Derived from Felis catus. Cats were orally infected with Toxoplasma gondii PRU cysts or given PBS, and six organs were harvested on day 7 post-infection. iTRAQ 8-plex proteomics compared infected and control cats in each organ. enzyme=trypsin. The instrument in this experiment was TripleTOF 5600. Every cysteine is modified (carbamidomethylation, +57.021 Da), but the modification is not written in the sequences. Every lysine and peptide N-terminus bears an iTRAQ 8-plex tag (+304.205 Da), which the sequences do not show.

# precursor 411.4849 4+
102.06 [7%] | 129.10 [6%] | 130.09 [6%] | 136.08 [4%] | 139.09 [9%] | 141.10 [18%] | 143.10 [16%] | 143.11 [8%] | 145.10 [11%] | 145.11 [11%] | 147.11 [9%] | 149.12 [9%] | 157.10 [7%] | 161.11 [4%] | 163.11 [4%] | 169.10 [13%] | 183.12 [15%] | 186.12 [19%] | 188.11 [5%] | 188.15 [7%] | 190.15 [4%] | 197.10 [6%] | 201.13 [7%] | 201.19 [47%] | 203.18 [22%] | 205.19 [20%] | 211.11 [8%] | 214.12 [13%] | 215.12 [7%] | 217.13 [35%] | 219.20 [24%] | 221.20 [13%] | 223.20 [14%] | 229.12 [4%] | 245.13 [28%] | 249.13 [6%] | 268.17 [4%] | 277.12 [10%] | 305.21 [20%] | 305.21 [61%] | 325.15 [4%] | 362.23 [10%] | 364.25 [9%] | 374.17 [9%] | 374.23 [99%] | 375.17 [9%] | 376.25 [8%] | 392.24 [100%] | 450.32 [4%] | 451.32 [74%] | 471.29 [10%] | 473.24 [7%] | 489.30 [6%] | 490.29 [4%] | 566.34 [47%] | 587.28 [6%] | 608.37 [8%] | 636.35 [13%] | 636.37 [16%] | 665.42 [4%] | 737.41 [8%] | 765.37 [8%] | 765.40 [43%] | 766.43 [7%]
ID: SPFEVNVDK
Estimated confidence: 0.99
Calculated monoisotopic mass: 1641.9187 Da
Mass error: -5.0 ppm
Bonds covered: 7 of 8
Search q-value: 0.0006
Source protein: Calponin-homology (CH) domain-containing protein (FLNB, A0ABI7YC43)
Residues: 341-349
Species: Felis catus
Order taken from the database: V5-N6
Marked peaks: 451.32 y1, 566.34 y2, 665.42 y3, 392.24 b1, 489.30 b2, 636.37 b3, 765.40 b4, 471.29 b2-H2O, 364.25 a1, 608.37 a3, 737.41 a4, 374.17 int PFE, 473.24 int PFEV, 587.28 int PFEVN, 305.21 tag ion